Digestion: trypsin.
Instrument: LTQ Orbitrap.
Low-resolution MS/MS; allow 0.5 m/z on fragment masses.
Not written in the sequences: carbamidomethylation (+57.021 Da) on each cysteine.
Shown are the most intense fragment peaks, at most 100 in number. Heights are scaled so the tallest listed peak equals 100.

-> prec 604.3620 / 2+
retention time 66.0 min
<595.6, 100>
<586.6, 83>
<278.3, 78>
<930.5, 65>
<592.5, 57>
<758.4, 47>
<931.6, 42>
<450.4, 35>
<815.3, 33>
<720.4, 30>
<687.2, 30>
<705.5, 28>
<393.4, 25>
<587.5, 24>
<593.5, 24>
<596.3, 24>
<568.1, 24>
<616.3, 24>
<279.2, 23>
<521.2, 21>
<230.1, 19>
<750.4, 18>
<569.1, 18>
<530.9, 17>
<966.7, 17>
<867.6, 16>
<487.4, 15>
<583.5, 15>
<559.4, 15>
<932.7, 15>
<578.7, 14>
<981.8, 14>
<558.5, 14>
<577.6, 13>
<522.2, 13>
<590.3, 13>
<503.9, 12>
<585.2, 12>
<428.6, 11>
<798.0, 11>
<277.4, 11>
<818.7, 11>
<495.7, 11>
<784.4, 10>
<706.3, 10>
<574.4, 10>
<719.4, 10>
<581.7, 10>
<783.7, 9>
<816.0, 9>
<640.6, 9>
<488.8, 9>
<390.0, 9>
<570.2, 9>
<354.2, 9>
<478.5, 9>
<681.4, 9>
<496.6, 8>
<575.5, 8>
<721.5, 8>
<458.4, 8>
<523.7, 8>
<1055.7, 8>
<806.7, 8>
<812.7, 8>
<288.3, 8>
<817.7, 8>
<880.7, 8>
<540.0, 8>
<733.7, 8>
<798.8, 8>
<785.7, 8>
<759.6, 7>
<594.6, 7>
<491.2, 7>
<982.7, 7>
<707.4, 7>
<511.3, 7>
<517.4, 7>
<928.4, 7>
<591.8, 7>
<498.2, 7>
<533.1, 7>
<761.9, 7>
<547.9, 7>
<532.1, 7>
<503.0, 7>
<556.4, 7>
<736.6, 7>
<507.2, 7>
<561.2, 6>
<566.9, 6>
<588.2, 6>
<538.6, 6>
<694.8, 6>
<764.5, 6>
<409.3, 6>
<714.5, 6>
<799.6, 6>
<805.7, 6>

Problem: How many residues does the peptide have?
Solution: A total of 11 residues.

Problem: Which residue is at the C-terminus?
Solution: The residue is arginine (R).

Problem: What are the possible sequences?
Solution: YLLLLAAGDPR(+6)
Conf.: 0.99

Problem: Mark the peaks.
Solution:
- parent-H2O²⁺, 595.6
- y2, 278.3
- b9, 930.5
- y6, 592.5
- b7, 758.4
- y9, 931.6
- y4, 450.4
- b8, 815.3
- y7, 705.5
- y6 13C, 593.5
- b5, 616.3
- y5, 521.2
- y9 13C, 932.7
- y8, 818.7
- y7 13C, 706.3